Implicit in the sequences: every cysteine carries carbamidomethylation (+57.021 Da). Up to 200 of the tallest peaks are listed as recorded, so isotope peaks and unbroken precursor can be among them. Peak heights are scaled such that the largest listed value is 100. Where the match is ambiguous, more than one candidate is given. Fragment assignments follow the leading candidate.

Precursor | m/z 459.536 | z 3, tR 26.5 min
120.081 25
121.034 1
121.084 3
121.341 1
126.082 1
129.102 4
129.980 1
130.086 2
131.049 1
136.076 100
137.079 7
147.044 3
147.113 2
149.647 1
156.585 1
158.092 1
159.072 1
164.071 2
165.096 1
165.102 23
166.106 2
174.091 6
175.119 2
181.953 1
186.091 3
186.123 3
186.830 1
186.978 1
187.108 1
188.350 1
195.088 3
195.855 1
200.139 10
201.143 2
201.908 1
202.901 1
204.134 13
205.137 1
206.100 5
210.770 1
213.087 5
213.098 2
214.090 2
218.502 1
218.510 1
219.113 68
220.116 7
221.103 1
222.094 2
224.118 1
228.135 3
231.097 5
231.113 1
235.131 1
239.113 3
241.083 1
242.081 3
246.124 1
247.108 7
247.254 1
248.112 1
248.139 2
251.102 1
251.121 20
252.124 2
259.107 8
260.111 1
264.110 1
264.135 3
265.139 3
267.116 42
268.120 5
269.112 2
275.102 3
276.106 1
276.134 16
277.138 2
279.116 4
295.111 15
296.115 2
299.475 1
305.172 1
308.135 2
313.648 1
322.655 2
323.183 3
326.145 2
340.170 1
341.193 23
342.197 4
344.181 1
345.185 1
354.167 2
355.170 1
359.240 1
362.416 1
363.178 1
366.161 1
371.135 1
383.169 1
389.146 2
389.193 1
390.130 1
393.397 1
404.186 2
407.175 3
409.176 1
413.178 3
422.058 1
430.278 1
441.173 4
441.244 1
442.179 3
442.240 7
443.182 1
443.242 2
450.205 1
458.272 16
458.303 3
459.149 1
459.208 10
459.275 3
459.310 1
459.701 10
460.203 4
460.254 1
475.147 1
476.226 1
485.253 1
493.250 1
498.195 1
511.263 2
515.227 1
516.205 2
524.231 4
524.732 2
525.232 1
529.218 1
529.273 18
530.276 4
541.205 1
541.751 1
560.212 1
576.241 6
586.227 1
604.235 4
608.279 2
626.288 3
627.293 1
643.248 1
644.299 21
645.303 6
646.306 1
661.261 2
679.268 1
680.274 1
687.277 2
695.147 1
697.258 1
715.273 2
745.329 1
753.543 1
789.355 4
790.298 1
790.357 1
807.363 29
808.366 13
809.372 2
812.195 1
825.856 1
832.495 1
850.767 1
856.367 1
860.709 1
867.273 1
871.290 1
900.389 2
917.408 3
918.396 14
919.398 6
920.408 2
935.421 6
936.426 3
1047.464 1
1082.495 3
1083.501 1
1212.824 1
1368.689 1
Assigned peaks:
mz,ion
136.076,Imm-Y
267.116,a2
807.363,y7
120.081,Imm-F
341.193,y3
644.299,y6
251.121,int(MF-CO)
529.273,y5
276.134,int(FQ)
295.111,b2
918.396,y8-NH3
808.366,y7 isotope
204.134,y2
137.079,Imm-Y isotope
442.240,y4
645.303,y6 isotope
935.421,y8
919.398,y8-NH3 isotope
268.120,a2 isotope
530.276,y5 isotope
129.102,y1-H2O
279.116,int(MF)
342.197,y3 isotope
789.355,y7-H2O
441.173,int(DSTH)
195.088,int(HG)
323.183,y3-H2O
936.426,y8 isotope
407.175,int(MFQ)
626.288,y6-H2O
239.113,int(TH)
265.139,y5²⁺
186.123,y2-H2O
917.408,y8-H2O
121.084,Imm-F isotope
1082.495,y9
277.138,int(FQ) isotope
147.113,y1
326.145,int(STH)
511.263,y5-H2O
252.124,int(MF-CO) isotope
809.372,y7 2nd isotope
248.139,int(FQ-CO)
443.242,y4 isotope
130.086,y1-NH3
404.186,y7²⁺
308.135,int(STH-H2O)
920.408,y8-NH3 2nd isotope
322.655,y6²⁺
296.115,b2 isotope
1083.501,y9 isotope
383.169,int(STHG)
221.103,int(TH-H2O)
790.357,y7-H2O isotope
205.137,y2 isotope
313.648,y6-H2O²⁺
187.108,y2-NH3
646.306,y6 2nd isotope
627.293,y6-H2O isotope
541.751,y9²⁺
Assignment: YMFQYDSTHGK (almost certain)
Modifications: none
Theoretical neutral mass: 1375.5867 Da
Share of listed intensity explained: 59%
Cleavages seen: 9 of 10
Precursor neutral mass: 1375.586 Da
Residues the ladder does not order: Y1-M2

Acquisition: The biological source of the sample is Homo sapiens. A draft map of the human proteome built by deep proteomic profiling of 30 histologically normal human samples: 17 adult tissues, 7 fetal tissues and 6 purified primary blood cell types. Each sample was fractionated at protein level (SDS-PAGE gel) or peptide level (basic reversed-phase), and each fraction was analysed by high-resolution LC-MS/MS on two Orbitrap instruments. Sample conditions: clinical group: histologically normal; time: adult; material: monocytes; extract: basic reversed-phase peptide fractionation; method: basic reversed-phase fractionation, LTQ Orbitrap Elite; fraction: 11. Note that fragmentation was by HCD.